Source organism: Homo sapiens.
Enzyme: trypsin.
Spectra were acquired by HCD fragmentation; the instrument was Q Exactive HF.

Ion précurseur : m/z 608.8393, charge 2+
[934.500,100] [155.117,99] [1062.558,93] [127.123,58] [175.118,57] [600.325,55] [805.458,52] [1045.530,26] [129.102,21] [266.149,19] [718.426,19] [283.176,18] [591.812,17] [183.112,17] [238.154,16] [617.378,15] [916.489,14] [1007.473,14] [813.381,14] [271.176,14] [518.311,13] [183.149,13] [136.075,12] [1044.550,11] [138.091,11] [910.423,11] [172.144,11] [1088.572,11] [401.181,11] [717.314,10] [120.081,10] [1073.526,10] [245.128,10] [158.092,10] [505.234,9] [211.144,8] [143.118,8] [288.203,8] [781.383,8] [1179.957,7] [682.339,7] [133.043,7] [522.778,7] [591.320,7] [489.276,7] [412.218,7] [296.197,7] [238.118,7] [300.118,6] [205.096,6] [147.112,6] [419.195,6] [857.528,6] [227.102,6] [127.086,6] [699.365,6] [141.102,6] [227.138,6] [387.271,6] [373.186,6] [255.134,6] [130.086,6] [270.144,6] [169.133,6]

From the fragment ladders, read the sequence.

Precursor (2+) at m/z 608.8393: neutral mass 1215.664 Da.

y ladder from the C-terminus, baseline water + proton = 19.018:
y1 175.118: +156.100 = R
y2 288.203: +113.085 = L/I
y3 387.271: +99.068 = V
y4 518.311: +131.040 = M
y5 617.378: +99.067 = V
y6 718.426: +101.048 = T
y7 805.458: +87.032 = S
y8 934.500: +129.042 = E
y9 1062.558: +128.058 = Q
Whole peptide (MH+) minus the last y ion: 154.11 = K with the terminal +26.02

b ladder, starting at 1.007 for a proton, read from the N-terminus:
b1 155.117: +154.110 = K with the terminal +26.02
b2 283.176: +128.059 = Q
b3 412.218: +129.042 = E
b ion 699.365: +287.147 = maybe M + R; order not shown

We match the spectrum to [Delta:H(2)C(2)]-KQESTVMVLR, calculated mass 1215.665 Da. The ladders do not distinguish L from I.

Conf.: probable
Annotation: y8 934.500; b1 155.117; y9 1062.558; a1 127.123; y1 175.118; precursor-NH3++ 600.325; y7 805.458; y9-NH3 1045.530; b2-NH3 266.149; y6 718.426; b2 283.176; y5 617.378; y8-H2O 916.489; b7-NH3 813.381; y2-NH3 271.176; y4 518.311; y9-H2O 1044.550; y1-NH3 158.092; y2 288.203; b6-NH3 682.339; y9-H2O++ 522.778; b3 412.218; int STVM 419.195; b6 699.365; y3 387.271